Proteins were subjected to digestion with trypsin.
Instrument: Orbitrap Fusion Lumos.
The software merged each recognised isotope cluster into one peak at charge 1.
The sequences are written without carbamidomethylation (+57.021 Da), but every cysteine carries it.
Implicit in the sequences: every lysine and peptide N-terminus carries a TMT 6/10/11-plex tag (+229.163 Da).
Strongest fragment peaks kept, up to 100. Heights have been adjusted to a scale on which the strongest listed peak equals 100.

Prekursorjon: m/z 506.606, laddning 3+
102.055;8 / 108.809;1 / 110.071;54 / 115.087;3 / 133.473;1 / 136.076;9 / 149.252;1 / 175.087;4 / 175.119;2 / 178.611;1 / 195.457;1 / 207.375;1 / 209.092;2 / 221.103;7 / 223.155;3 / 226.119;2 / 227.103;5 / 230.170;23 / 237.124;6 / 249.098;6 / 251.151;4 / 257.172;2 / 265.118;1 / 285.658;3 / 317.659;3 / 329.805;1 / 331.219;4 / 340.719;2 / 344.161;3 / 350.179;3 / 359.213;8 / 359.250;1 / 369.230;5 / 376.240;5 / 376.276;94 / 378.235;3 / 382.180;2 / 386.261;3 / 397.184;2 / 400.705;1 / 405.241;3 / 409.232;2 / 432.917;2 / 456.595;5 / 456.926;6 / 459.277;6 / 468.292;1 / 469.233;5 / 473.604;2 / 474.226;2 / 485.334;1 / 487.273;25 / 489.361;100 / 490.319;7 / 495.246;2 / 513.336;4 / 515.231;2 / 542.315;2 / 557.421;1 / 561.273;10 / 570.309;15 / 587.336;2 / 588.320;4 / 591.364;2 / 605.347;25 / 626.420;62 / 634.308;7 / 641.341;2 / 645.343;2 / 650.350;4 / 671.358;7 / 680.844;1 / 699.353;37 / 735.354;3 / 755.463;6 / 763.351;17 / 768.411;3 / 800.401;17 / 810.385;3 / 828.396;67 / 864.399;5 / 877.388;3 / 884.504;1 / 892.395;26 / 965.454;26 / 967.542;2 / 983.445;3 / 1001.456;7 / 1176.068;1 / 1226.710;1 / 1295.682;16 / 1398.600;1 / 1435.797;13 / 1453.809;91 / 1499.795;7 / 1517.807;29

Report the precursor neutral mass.
Neutral mass: 1516.796 Da; formula: (m/z − 1.00728) × 3.

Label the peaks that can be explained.
- y1, 376.28
- y2, 489.36
- y3, 626.42
- y4, 755.46
- y4^2, 378.24
- y5, 884.50
- b1, 359.21
- b2, 487.27
- b3, 634.31
- b4, 763.35
- b5, 892.40
- b6^2, 515.23
- y1-17, 359.25
- y6-64, 967.54
- b3-64, 570.31
- b4-64, 699.35
- b5-64, 828.40
- b6-64, 965.45
- a1, 331.22
- a2, 459.28
- a4, 735.35
- a5, 864.40
- precursor, 1517.81
- int HL-28, 223.16
- int HL, 251.15
- immonium E, 102.06
- immonium H, 110.07
- cleaved tag, 230.17

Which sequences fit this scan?
EQM(ox)EQ(deam)HLK (confidence 99%)

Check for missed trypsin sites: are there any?
Missed cleavages: none.

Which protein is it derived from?
Medium-chain acyl-CoA ligase ACSF2, mitochondrial (Acsf2, Q8VCW8), residues 607 to 614.

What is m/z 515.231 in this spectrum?
m/z 515.231 is assigned as b6^2, that is, the first 6 residues (EQMEQH), charge 2+.